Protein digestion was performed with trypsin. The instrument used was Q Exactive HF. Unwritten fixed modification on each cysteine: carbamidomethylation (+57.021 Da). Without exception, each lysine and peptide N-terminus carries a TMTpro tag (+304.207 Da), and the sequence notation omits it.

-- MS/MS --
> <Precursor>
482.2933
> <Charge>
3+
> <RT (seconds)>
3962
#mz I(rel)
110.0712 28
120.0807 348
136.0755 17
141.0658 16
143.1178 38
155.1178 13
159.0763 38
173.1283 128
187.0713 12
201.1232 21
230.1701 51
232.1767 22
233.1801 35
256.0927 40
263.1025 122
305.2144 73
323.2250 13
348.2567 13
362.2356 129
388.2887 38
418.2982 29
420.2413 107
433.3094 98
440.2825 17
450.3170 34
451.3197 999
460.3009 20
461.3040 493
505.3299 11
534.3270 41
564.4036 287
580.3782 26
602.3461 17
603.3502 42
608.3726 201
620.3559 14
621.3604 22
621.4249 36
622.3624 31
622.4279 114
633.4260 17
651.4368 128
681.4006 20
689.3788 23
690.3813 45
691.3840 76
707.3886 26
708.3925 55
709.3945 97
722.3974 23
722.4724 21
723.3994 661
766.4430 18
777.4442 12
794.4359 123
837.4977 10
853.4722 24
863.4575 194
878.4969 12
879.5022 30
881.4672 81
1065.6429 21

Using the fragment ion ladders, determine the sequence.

The precursor at m/z 482.2933 with charge 3+ has a neutral mass of 1443.858 Da.

y ions: C-terminus first, starting mass water plus a proton (19.018):
y1 451.3197: +432.3019 = K(+304.21)
y2 564.4036: +113.0839 = L/I
y3 651.4368: +87.0332 = S
y4 722.4724: +71.0356 = A
y5 837.4977: +115.0253 = D
Intact peptide (MH+) less the final y ion: 607.37 = a gap that could be F + R, after taking off the terminal +304.21

b ions read from the N-terminal end; the starting point is a proton (1.007):
b1 362.2356: +361.2283 = G with the terminal +304.21
b2 461.3040: +99.0684 = V
b3 608.3726: +147.0686 = F
b4 723.3994: +115.0268 = D
b5 794.4359: +71.0365 = A
b6 881.4672: +87.0313 = S
Last b ion to whole peptide (MH+, less water): 545.39 = a gap that could be K(+304.21) + L/I

The spectrum matches GVFDASLK, whose calculated mass is 1443.858 Da. Note that the steps do not separate L from I.

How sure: 99%
Ions assigned:
451.3197: y1
723.3994: b4
461.3040: b2
120.0807: immonium F
564.4036: y2
608.3726: b3
863.4575: b6-18
362.2356: b1
173.1283: internal SL-28
651.4368: y3
794.4359: b5
263.1025: internal FD
433.3094: a2
881.4672: b6
305.2144: whole tag
159.0763: internal AS
580.3782: a3
853.4722: a6
722.4724: y4
201.1232: internal SL
766.4430: a5
633.4260: y3-18
141.0658: internal AS-18
187.0713: internal DA
837.4977: y5